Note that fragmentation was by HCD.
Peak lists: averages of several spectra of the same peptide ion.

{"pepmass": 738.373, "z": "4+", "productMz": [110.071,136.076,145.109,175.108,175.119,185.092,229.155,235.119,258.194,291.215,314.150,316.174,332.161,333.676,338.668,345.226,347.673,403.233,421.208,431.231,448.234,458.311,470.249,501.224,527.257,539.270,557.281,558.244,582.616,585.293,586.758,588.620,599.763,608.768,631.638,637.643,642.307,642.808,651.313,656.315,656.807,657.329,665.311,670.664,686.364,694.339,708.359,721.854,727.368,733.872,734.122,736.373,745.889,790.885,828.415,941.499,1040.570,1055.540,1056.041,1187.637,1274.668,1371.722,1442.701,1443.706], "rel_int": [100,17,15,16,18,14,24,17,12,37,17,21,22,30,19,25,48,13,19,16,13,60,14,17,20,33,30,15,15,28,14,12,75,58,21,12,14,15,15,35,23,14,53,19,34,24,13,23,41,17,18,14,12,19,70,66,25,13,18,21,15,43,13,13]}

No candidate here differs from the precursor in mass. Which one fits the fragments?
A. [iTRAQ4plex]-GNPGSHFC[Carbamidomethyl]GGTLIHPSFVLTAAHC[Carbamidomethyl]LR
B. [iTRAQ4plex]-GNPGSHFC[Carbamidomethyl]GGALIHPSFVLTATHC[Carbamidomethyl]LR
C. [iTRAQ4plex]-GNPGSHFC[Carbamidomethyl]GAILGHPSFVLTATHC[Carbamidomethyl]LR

A, peptide [iTRAQ4plex]-GNPGSHFC[Carbamidomethyl]GGTLIHPSFVLTAAHC[Carbamidomethyl]LR.

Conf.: almost certain
Fragment ions:
110.071: immonium H
145.109: intact tag
175.119: y1
185.092: int. PS
235.119: int. HP
314.150: int. PSF-H2O
316.174: b2
332.161: int. PSF
338.668: b6-H2O^2
347.673: b6^2
421.208: b7^2
431.231: int. PSFV
448.234: y3
470.249: b4
501.224: b8^2
527.257: b14^3
539.270: b5-H2O
557.281: b5
558.244: b10^2
585.293: y4
588.620: b16^3
599.763: b11-H2O^2
608.768: b11^2
637.643: b17^3
665.311: b12^2
670.664: b18^3
686.364: y12^2
694.339: b6
708.359: b19^3
721.854: b13^2
727.368: y6
733.872: precursor-H2O^4
734.122: precursor-NH3^4
745.889: y13-H2O^2
828.415: y7
941.499: y8
1040.570: y9
1055.540: y19^2
1056.041: y19^2 iso1
1187.637: y10
1274.668: y11
1371.722: y12
1442.701: b13
1443.706: b13 iso1